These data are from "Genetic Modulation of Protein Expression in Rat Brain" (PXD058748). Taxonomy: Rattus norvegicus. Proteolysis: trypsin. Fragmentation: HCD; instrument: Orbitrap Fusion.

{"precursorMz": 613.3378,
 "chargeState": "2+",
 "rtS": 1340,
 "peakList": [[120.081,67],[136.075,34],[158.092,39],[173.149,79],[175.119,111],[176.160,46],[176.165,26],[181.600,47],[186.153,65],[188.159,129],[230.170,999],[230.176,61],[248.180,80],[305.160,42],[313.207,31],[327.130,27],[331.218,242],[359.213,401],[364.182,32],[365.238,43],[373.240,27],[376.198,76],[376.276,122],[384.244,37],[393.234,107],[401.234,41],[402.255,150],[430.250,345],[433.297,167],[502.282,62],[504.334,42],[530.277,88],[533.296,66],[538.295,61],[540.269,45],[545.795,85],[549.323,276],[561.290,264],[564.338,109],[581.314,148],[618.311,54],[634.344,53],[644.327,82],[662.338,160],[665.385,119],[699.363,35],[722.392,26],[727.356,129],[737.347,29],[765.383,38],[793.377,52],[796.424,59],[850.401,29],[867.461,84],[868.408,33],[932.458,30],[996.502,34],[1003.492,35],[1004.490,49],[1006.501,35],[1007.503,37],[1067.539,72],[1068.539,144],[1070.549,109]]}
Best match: (+229.16)-EAMTMGK(+229.16)
Conf.: secure, 99%
Modified residues: a TMT 6/10/11-plex tag on the N-terminus and a TMT 6/10/11-plex tag on K7; Molecular formula: C46[13C]8H94N10[15N]2O15S2; Mass error: -0.1 ppm; Explained intensity: 55%; Cleavages seen: 6 of 6; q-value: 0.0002; Order taken from the database: none
Peaks accounted for:
230.170  whole tag
331.218  a_1
359.213  b_1
376.276  y_1
402.255  a_2
430.250  b_2
433.297  y_2
533.296  a_3
561.290  b_3
564.338  y_3
634.344  a_4
644.327  b_4-H2O
662.338  b_4
665.385  y_4
765.383  a_5
793.377  b_5
796.424  y_5
850.401  b_6
867.461  y_6